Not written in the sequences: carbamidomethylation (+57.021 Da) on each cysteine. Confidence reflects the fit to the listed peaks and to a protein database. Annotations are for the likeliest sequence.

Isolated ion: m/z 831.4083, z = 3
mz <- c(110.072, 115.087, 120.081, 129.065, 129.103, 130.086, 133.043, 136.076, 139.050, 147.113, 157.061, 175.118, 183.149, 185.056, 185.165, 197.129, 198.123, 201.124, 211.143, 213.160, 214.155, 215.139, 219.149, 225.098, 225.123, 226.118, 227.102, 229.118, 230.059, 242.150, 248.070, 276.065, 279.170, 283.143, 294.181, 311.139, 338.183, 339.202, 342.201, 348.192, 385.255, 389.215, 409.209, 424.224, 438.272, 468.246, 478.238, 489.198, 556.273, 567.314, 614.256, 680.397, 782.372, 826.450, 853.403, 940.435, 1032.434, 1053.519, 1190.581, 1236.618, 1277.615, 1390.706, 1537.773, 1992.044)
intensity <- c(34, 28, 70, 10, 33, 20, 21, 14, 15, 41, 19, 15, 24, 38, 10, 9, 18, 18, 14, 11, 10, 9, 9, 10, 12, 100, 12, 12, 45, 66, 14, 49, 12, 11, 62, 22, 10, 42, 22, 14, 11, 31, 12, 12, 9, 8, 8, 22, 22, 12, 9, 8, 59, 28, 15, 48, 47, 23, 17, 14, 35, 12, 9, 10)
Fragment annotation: y1 +K 147.11, y2 +F 294.18, y3 +D 409.21, y4 +F 556.27, y6 +PE 782.37, y7 +A 853.40, y8 +S 940.44, y9 +L 1053.52, y10 +H 1190.58, y11 +S 1277.62, y12 +I 1390.71, y13 +F 1537.77, y17 1992.04, b2 +CD 276.07, b5 +PQL 614.26, y1-H2O 129.10, y1-NH3 130.09, a1 133.04, a2 248.07, int(ISH) 338.18, int(PQL) 339.20, int(LVE) 342.20, int(FIS) 348.19, int(PQLV) 438.27, int(PEFD) 489.20, int(PQLVE) 567.31, int(PQLVEI) 680.40, H immonium 110.07, F immonium 120.08
Shortlist: {"CDPQLVEIFISHLSAPEFDFK": "99%"}
Formula: C115H170N26O34S
Calculated monoisotopic mass: 2491.2093 Da
Share of listed intensity explained: 51%
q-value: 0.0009
Taxon: Spodoptera frugiperda
Precursor neutral mass: 2491.203 Da
Residues whose order the peaks leave open: C1-D2, P3-Q4, V6-I8, P16-E17

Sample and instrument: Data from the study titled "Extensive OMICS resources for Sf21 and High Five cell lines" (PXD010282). Organisms in this study: Spodoptera frugiperda and Trichoplusia ni. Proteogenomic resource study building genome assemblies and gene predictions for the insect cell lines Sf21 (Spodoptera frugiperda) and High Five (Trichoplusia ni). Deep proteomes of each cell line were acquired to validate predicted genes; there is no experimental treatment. Sample conditions: strain: Sf21; material: cells; extract: tryptic peptides, high pH reversed-phase prefractionated; method: MaxQuant Andromeda peak list, HCD FTMS. Proteins were proteolysed with trypsin. These are deconvoluted peaks, so an ion of higher charge, the precursor included, can appear at its 1+ m/z.